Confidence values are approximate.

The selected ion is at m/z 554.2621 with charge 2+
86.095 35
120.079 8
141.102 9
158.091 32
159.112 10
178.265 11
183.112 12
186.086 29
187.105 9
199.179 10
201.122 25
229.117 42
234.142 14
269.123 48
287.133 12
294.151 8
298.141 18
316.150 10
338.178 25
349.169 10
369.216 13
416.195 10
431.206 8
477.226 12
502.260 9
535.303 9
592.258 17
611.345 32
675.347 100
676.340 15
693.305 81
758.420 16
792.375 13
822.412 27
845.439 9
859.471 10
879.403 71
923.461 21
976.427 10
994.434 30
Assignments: {"y2 +SK": 234.142, "y3 +D": 349.169, "y4 +Q": 477.226, "y5 +D": 592.258, "y6 +T": 693.305, "y7 +V": 792.375, "y8 +S": 879.403, "y9 +D": 994.434, "b2 +LD": 229.117, "b3 +S": 316.150, "y8-H2O++": 431.206, "y9-H2O": 976.427, "b3-H2O": 298.141, "a2": 201.122, "L/I immonium": 86.095}
Peptide: LDSVTDQDSK
Estimated confidence: 0.99
Modifications: none | Elemental formula: C44H74N12O21 | Intensity explained: 45% | Backbone bonds with an ion: 8 of 9 | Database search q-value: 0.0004 | Specificity: one end was not made by the enzyme | Order not shown by the fragments: S9-K10

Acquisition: Sample details: organism: Saccharomyces cerevisiae. The digest was prepared with trypsin. The spectra were recorded with HCD fragmentation.